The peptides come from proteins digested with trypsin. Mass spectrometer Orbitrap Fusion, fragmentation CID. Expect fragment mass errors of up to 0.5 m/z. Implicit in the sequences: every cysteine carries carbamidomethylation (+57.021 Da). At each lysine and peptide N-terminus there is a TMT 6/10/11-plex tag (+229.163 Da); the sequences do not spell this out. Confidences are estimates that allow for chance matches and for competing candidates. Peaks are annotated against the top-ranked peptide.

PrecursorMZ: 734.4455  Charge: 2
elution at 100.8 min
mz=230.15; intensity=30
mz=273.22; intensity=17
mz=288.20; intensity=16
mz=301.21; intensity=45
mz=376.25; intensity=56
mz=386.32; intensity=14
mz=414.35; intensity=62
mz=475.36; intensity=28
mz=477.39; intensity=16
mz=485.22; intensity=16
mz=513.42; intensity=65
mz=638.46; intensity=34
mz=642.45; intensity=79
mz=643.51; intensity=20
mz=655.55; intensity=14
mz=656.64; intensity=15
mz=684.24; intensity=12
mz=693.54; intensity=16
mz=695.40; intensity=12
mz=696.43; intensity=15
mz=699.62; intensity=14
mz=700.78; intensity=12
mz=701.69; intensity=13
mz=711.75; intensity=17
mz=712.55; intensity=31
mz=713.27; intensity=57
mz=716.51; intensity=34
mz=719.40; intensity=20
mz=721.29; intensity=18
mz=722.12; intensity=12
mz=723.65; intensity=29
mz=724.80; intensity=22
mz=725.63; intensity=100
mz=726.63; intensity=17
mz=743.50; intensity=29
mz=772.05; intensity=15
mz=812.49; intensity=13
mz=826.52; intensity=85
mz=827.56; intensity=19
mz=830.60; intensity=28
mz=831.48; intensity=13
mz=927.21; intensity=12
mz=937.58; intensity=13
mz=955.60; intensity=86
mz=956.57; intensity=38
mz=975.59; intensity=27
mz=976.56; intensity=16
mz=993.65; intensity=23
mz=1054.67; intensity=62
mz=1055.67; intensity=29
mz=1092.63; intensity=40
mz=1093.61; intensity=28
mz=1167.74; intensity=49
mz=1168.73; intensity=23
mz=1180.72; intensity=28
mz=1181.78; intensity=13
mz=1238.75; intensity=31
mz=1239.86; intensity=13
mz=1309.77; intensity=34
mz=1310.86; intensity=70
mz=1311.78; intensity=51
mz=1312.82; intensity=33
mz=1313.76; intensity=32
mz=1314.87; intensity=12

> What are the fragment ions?
376.25 y1 +K, 475.36 y2 +V, 638.46 y3 +Y, 826.52 y5 +TS, 955.60 y6 +E, 1054.67 y7 +V, 1167.74 y8 +L, 301.21 b1 +A, 414.35 b2 +L, 513.42 b3 +V, 642.45 b4 +E, 743.50 b5 +T, 830.60 b6 +S, 993.65 b7 +Y, 1092.63 b8 +V, 937.58 y6-H2O, 812.49 b6-H2O, 975.59 b7-H2O, 273.22 a1, 386.32 a2, 643.51 b4 iso1, 827.56 y5 iso1, 831.48 b6 iso1, 956.57 y6 iso1, 976.56 b7-H2O iso1, 1055.67 y7 iso1, 1093.61 b8 iso1, 1168.73 y8 iso1

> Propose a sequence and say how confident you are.
ALVETSYVK
Confidence: 99%

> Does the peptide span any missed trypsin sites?
No.

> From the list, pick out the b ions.
b1, b2, b3, b4, b5, b6, b7 and b8.